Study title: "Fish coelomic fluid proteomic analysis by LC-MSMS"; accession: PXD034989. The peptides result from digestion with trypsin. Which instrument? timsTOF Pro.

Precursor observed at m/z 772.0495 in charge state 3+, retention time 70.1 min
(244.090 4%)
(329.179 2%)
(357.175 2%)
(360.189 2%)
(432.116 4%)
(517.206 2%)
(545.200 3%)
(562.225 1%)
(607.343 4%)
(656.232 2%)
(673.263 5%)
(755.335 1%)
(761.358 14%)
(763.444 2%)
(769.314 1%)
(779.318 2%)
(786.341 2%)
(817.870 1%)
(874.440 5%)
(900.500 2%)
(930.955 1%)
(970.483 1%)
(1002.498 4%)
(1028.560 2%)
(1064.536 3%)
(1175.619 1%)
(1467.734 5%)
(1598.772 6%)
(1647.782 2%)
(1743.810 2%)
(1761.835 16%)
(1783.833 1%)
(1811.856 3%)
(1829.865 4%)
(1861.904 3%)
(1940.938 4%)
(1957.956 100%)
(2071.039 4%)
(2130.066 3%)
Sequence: DAGLPVYMYEFQHRPSIYK
Confidence: very strong, 99%
Other contenders: none
Mods: none | Monoisotopic mass: 2313.1252 Da | Precursor mass error: +0.6 ppm | Bonds covered: 12 of 18 | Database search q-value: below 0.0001 | Precursor neutral mass: 2313.127 Da
Interpreted peaks: b(3) = 244.090 | a(4) = 329.179 | b(4) = 357.175 | int. PVY = 360.189 | y(5) = 607.343 | y(6) = 763.444 | y(7) = 900.500 | y(14)++ = 930.955 | y(15)-H2O++ = 970.483 | y(8) = 1028.560 | y(17)++ = 1064.536 | y(9) = 1175.619 | y(11) = 1467.734 | y(12) = 1598.772 | y(13)-H2O = 1743.810 | y(13) = 1761.835 | y(15)-NH3 = 1940.938 | y(15) = 1957.956 | y(16) = 2071.039